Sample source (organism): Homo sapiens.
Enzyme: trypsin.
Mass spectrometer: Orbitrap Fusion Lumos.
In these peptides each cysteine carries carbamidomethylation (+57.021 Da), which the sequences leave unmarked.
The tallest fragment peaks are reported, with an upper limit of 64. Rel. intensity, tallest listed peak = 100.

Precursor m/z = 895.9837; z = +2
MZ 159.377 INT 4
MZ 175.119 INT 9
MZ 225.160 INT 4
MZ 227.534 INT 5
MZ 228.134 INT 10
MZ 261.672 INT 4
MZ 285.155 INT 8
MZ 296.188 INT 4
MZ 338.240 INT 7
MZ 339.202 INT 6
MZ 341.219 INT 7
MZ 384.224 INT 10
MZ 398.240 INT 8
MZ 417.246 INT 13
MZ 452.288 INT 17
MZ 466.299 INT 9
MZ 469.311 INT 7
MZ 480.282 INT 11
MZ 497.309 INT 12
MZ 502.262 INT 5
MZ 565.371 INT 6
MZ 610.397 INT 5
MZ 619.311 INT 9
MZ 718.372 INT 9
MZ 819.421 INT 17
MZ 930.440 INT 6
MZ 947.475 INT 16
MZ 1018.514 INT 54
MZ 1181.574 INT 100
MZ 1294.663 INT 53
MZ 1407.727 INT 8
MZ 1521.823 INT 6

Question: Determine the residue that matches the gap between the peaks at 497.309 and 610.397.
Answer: Difference 113.088, in line with leucine or isoleucine (L/I) (residue mass 113.084).

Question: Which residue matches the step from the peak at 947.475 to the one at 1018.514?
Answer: The spacing comes out at 71.039. That corresponds to alanine (A), residue mass 71.037.

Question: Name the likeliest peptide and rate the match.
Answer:
1) VGLNLLYAQTVSDIER, secure

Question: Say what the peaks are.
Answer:
y1 175.119
LN internal 228.134
GLN internal 285.155
LNL internal 341.219
b4 384.224
GLNL internal 398.240
y3 417.246
a5 469.311
b5-NH3 480.282
b5 497.309
b6 610.397
y5 619.311
y6 718.372
y7 819.421
y8 947.475
y9 1018.514
y10 1181.574
y11 1294.663

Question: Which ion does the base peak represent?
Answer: The annotation at m/z 1181.574 is y10, which stands for the last 10 residues (YAQTVSDIER), charge 1+.

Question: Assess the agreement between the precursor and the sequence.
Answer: The m/z should be 895.9860 in theory, so the error is -2.5 ppm.

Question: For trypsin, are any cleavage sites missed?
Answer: Missed sites: 0.